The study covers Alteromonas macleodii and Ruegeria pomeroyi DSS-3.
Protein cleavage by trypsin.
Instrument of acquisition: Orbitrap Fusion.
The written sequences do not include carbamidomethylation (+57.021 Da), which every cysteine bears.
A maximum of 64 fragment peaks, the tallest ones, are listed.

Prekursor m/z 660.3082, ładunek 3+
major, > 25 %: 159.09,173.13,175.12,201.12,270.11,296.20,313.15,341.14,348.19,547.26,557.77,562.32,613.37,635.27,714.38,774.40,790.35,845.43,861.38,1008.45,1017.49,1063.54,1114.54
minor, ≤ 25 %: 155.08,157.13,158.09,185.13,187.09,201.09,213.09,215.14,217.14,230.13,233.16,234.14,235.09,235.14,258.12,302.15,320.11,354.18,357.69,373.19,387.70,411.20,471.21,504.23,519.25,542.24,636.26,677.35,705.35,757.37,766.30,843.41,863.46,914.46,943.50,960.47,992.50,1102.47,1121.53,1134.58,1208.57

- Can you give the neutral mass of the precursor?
  With 1.00728 as the proton mass, (m/z − 1.00728) × 3 = 1977.903 Da.

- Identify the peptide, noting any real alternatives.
  MMMGMLAVPGDAPDTLNSK
Match probability: 99%

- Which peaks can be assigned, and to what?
  - 234.14: y2+
- 235.09: a2+
- 270.11: int(PGD)
- 302.15: int(GML)
- 320.11: int(MMG)
- 341.14: int(PGDA)
- 348.19: y3+
- 387.70: y7++
- 557.77: y11++
- 562.32: y5+
- 677.35: y6+
- 757.37: y7-NH3+
- 766.30: b7+
- 774.40: y7+
- 845.43: y8+
- 960.47: y9+
- 1017.49: y10+
- 1114.54: y11+

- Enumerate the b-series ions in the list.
  b7.

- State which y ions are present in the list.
  y2, y3, y5, y6, y7, y8, y9, y10 and y11.

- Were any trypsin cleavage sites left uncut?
  No.